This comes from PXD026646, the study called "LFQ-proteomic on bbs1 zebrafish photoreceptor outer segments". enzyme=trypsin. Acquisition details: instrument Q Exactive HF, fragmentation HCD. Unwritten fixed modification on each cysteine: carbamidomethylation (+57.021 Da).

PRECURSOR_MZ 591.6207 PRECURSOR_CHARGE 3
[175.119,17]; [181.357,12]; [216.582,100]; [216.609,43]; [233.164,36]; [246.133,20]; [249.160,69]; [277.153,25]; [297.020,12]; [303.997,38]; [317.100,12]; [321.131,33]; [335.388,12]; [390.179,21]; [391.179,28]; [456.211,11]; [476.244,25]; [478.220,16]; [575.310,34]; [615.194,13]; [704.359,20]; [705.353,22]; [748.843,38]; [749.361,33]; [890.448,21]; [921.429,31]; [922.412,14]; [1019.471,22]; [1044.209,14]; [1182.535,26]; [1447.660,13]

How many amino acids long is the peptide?
14 residues in total.

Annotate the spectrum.
175.119 = y1 | 476.244 = y4 | 575.310 = y5 | 704.359 = y6 | 1019.471 = y8 | 1182.535 = y9 | 748.843 = y12^2 | 277.153 = b2 | 249.160 = a2

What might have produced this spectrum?
* YLADKYEWEVTEAR [99%]

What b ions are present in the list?
b2.

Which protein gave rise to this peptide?
Elongation factor 2b (eef2b, Q6P3J5), residues 634 to 647.